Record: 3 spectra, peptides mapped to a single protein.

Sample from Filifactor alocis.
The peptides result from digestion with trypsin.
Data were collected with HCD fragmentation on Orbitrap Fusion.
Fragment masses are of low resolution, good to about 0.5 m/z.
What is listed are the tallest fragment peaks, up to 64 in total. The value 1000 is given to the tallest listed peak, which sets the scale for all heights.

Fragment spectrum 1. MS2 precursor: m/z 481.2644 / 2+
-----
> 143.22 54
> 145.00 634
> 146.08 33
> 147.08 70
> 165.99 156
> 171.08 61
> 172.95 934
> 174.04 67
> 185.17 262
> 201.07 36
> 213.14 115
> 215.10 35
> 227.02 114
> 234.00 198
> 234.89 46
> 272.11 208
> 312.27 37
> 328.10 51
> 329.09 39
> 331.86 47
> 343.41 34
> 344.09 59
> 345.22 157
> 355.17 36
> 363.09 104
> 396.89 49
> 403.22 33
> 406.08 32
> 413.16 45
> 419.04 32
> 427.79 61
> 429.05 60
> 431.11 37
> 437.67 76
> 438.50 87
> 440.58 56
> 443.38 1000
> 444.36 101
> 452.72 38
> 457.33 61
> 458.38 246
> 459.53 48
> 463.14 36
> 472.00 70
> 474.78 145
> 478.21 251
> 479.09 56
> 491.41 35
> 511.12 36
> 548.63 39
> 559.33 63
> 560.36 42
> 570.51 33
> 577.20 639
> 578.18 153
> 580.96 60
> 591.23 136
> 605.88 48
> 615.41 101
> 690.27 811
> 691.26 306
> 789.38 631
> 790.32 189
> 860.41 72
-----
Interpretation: TAVIVDESK (0.99)
Marked peaks:
-----
> 143.22 54 (?)
> 145.00 634 (a(2))
> 146.08 33 (?)
> 147.08 70 (y(1))
> 165.99 156 (?)
> 171.08 61 (?)
> 172.95 934 (b(2))
> 174.04 67 (?)
> 185.17 262 (?)
> 201.07 36 (?)
> 213.14 115 (?)
> 215.10 35 (?)
> 227.02 114 (?)
> 234.00 198 (y(2))
> 234.89 46 (?)
> 272.11 208 (b(3))
> 312.27 37 (?)
> 328.10 51 (?)
> 329.09 39 (?)
> 331.86 47 (?)
> 343.41 34 (?)
> 344.09 59 (?)
> 345.22 157 (?)
> 355.17 36 (?)
> 363.09 104 (y(3))
> 396.89 49 (?)
> 403.22 33 (?)
> 406.08 32 (?)
> 413.16 45 (?)
> 419.04 32 (?)
> 427.79 61 (?)
> 429.05 60 (?)
> 431.11 37 (?)
> 437.67 76 (?)
> 438.50 87 (?)
> 440.58 56 (?)
> 443.38 1000 (?)
> 444.36 101 (?)
> 452.72 38 (?)
> 457.33 61 (?)
> 458.38 246 (?)
> 459.53 48 (?)
> 463.14 36 (?)
> 472.00 70 (?)
> 474.78 145 (?)
> 478.21 251 (y(4))
> 479.09 56 (y(4) iso1)
> 491.41 35 (?)
> 511.12 36 (?)
> 548.63 39 (?)
> 559.33 63 (?)
> 560.36 42 (?)
> 570.51 33 (?)
> 577.20 639 (y(5))
> 578.18 153 (y(5) iso1)
> 580.96 60 (?)
> 591.23 136 (?)
> 605.88 48 (?)
> 615.41 101 (?)
> 690.27 811 (y(6))
> 691.26 306 (y(6) iso1)
> 789.38 631 (y(7))
> 790.32 189 (y(7) iso1)
> 860.41 72 (y(8))
-----

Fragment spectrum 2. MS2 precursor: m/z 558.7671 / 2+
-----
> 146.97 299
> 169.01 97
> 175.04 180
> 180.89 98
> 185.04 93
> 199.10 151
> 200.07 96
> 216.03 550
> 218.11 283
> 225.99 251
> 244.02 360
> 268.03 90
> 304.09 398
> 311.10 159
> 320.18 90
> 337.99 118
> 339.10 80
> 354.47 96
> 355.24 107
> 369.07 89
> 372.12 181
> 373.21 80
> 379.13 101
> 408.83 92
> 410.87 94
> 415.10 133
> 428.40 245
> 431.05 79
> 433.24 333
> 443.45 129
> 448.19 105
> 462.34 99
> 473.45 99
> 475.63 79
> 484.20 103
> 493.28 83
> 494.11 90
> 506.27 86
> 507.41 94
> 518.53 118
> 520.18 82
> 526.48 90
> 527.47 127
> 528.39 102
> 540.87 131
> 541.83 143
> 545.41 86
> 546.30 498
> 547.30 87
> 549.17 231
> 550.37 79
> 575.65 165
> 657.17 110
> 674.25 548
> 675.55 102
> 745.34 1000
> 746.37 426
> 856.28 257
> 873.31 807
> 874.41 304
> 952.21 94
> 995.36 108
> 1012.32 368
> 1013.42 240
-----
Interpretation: NEQAQLEER (0.99)
Marked peaks:
-----
> 146.97 299 (?)
> 169.01 97 (?)
> 175.04 180 (y(1))
> 180.89 98 (?)
> 185.04 93 (?)
> 199.10 151 (?)
> 200.07 96 (?)
> 216.03 550 (a(2))
> 218.11 283 (?)
> 225.99 251 (b(2)-H2O)
> 244.02 360 (b(2))
> 268.03 90 (?)
> 304.09 398 (y(2))
> 311.10 159 (?)
> 320.18 90 (?)
> 337.99 118 (?)
> 339.10 80 (?)
> 354.47 96 (?)
> 355.24 107 (?)
> 369.07 89 (?)
> 372.12 181 (b(3))
> 373.21 80 (?)
> 379.13 101 (?)
> 408.83 92 (?)
> 410.87 94 (?)
> 415.10 133 (y(3)-H2O or a(4))
> 428.40 245 (?)
> 431.05 79 (?)
> 433.24 333 (y(3))
> 443.45 129 (?)
> 448.19 105 (?)
> 462.34 99 (?)
> 473.45 99 (?)
> 475.63 79 (?)
> 484.20 103 (?)
> 493.28 83 (?)
> 494.11 90 (?)
> 506.27 86 (?)
> 507.41 94 (?)
> 518.53 118 (?)
> 520.18 82 (?)
> 526.48 90 (?)
> 527.47 127 (?)
> 528.39 102 (?)
> 540.87 131 (?)
> 541.83 143 (?)
> 545.41 86 (?)
> 546.30 498 (y(4))
> 547.30 87 (y(4) iso1)
> 549.17 231 (?)
> 550.37 79 (?)
> 575.65 165 (?)
> 657.17 110 (?)
> 674.25 548 (y(5))
> 675.55 102 (?)
> 745.34 1000 (y(6))
> 746.37 426 (y(6) iso1)
> 856.28 257 (?)
> 873.31 807 (y(7))
> 874.41 304 (y(7) iso1)
> 952.21 94 (?)
> 995.36 108 (?)
> 1012.32 368 (?)
> 1013.42 240 (?)
-----

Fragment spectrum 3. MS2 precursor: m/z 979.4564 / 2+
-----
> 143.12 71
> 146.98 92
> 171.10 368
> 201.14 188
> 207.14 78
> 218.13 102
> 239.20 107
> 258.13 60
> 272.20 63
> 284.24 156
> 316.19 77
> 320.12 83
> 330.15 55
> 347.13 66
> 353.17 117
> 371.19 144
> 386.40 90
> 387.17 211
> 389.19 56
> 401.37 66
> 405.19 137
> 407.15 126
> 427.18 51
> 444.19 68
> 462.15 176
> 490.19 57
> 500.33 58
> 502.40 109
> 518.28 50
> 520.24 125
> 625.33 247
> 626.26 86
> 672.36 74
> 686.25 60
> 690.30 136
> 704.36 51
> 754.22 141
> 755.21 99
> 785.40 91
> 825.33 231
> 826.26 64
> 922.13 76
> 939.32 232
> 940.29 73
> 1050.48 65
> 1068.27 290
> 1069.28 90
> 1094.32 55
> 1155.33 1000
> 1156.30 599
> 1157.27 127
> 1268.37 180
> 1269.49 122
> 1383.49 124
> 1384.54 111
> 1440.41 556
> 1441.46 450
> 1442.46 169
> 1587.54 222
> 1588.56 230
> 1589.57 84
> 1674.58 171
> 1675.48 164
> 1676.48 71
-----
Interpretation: VALSFGDISENAEYDEAK (0.99)
Marked peaks:
-----
> 143.12 71 (a(2))
> 146.98 92 (y(1))
> 171.10 368 (b(2))
> 201.14 188 (y(2)-NH3)
> 207.14 78 (?)
> 218.13 102 (y(2))
> 239.20 107 (?)
> 258.13 60 (?)
> 272.20 63 (?)
> 284.24 156 (b(3))
> 316.19 77 (?)
> 320.12 83 (?)
> 330.15 55 (y(3)-NH3)
> 347.13 66 (y(3))
> 353.17 117 (b(4)-H2O)
> 371.19 144 (b(4))
> 386.40 90 (?)
> 387.17 211 (?)
> 389.19 56 (?)
> 401.37 66 (?)
> 405.19 137 (?)
> 407.15 126 (?)
> 427.18 51 (?)
> 444.19 68 (y(4)-H2O)
> 462.15 176 (y(4))
> 490.19 57 (a(5))
> 500.33 58 (b(5)-H2O)
> 502.40 109 (?)
> 518.28 50 (b(5))
> 520.24 125 (?)
> 625.33 247 (y(5))
> 626.26 86 (y(5) iso1)
> 672.36 74 (b(7)-H2O)
> 686.25 60 (?)
> 690.30 136 (b(7))
> 704.36 51 (?)
> 754.22 141 (y(6))
> 755.21 99 (?)
> 785.40 91 (b(8)-H2O)
> 825.33 231 (y(7))
> 826.26 64 (y(7) iso1)
> 922.13 76 (?)
> 939.32 232 (y(8))
> 940.29 73 (y(8) iso1)
> 1050.48 65 (y(9)-H2O)
> 1068.27 290 (y(9))
> 1069.28 90 (y(9) iso1)
> 1094.32 55 (?)
> 1155.33 1000 (y(10))
> 1156.30 599 (y(10) iso1)
> 1157.27 127 (?)
> 1268.37 180 (y(11))
> 1269.49 122 (y(11) iso1)
> 1383.49 124 (y(12))
> 1384.54 111 (y(12) iso1)
> 1440.41 556 (y(13))
> 1441.46 450 (y(13) iso1)
> 1442.46 169 (?)
> 1587.54 222 (y(14))
> 1588.56 230 (y(14) iso1)
> 1589.57 84 (?)
> 1674.58 171 (y(15))
> 1675.48 164 (y(15) iso1)
> 1676.48 71 (?)
-----

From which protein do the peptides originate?
Transcription elongation factor GreA (greA, D6GRE1).

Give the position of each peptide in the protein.
VALSFGDISENAEYDEAK (42-59), NEQAQLEER (60-68), TAVIVDESK (78-86).

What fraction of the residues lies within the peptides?
The peptides include 36 of the 161 residues of the protein (22%).